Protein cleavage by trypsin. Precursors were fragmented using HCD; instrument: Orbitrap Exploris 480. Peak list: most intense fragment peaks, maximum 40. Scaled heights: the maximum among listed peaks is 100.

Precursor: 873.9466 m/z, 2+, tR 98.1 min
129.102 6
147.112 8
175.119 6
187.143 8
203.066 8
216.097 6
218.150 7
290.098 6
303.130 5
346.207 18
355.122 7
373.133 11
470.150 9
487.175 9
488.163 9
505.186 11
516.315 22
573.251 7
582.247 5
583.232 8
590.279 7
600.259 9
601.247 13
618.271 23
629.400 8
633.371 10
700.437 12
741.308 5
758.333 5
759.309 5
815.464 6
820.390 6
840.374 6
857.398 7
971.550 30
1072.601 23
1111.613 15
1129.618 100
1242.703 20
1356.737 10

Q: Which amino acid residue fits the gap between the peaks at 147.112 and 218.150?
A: Observed 71.038, residue mass 71.037, matched to alanine (A).

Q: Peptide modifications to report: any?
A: No modifications to list.

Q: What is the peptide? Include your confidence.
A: SDSTNLGTVGDALGLGAAK - 99%

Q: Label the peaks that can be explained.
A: y1 at 147.112 | y2 at 218.150 | y4 at 346.207 | y6 at 516.315 | y7 at 629.400 | y8 at 700.437 | y9 at 815.464 | y11 at 971.550 | y12 at 1072.601 | y13 at 1129.618 | y14 at 1242.703 | y15 at 1356.737 | b2 at 203.066 | b3 at 290.098 | b5 at 505.186 | b6 at 618.271 | y1-H2O at 129.102 | y13-H2O at 1111.613 | b4-H2O at 373.133 | b5-H2O at 487.175 | b5-NH3 at 488.163 | b6-H2O at 600.259 | b6-NH3 at 601.247 | b8-H2O at 758.333 | b8-NH3 at 759.309 | b9-H2O at 857.398 | a6 at 590.279 | int. TN at 216.097 | int. STN at 303.130

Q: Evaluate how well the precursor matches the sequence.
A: Calc. m/z 873.9471, error -0.5 ppm.